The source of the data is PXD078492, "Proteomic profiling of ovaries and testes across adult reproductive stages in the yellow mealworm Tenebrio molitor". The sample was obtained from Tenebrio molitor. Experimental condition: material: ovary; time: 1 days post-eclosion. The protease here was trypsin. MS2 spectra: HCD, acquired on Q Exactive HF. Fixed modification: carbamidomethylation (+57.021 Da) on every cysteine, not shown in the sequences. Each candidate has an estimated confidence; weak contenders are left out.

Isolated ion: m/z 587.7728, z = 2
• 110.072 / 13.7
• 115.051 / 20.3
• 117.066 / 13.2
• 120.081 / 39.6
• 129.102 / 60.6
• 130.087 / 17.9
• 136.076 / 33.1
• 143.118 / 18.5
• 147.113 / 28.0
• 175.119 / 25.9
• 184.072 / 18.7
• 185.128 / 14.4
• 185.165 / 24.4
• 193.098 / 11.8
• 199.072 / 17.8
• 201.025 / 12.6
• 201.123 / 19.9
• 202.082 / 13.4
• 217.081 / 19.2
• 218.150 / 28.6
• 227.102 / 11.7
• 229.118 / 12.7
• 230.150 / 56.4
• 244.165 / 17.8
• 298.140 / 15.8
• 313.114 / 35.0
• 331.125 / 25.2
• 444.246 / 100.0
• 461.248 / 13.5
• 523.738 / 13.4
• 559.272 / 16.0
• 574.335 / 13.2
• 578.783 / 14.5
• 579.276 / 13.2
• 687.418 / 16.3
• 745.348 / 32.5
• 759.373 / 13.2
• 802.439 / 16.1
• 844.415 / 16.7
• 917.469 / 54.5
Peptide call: (+43.01)-ASEVWDPEAK
ID confidence: probable, 85%
Modified residues: carbamylation on the N-terminus | Chemical formula: C51H75N13O19 | Matched intensity: 47% | Backbone bonds with an ion: 8 of 9
Peak identities: 444.246 y4, 129.102 y1-H2O, 313.114 b3-H2O, 745.348 y6, 218.150 y2, 147.113 y1, 331.125 b3, 115.051 b1, 201.123 y2-NH3, 184.072 b2-H2O, 130.087 y1-NH3, 844.415 y7, 559.272 y5, 298.140 int(PEA), 202.082 b2